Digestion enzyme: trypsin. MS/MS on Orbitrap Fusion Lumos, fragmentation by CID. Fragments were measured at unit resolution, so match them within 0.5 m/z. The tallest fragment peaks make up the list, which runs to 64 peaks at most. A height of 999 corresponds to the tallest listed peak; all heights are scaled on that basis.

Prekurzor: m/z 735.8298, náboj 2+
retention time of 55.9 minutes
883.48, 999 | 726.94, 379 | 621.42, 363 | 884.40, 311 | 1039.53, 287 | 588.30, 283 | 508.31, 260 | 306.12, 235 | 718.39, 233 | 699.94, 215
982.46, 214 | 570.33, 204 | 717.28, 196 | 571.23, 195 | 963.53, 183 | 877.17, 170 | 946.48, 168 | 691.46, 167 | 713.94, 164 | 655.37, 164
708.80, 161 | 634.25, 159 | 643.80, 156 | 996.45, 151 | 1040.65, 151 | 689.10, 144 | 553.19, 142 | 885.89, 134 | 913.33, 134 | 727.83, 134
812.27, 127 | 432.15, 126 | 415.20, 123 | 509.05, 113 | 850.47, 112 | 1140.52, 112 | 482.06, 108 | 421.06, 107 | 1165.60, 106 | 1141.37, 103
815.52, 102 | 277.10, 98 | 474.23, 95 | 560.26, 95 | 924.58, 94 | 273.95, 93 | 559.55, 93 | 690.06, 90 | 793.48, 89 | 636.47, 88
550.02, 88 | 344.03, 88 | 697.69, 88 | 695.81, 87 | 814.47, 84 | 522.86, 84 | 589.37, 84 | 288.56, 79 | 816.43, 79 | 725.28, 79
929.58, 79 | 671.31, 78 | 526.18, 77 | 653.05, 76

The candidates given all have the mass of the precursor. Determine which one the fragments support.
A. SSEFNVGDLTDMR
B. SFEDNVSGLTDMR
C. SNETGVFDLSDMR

SNETGVFDLSDMR, listed as C. For the b and y ions, the match counts are 3 for A, 3 for B and 14 for C.

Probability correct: 0.99
Assignments: 883.48 (y7); 726.94 (prec-H2O^2+); 621.42 (y5); 884.40 (y7 isotope); 1039.53 (y9); 588.30 (b6); 508.31 (y4); 306.12 (y2); 718.39 (b7-NH3 or y6-H2O); 982.46 (y8); 570.33 (b6-H2O); 717.28 (b7-H2O); 963.53 (b9); 946.48 (b9-NH3); 1040.65 (y9 isotope); 432.15 (b4); 415.20 (b4-NH3); 850.47 (b8); 1140.52 (y10); 1165.60 (b11); 589.37 (b6 isotope)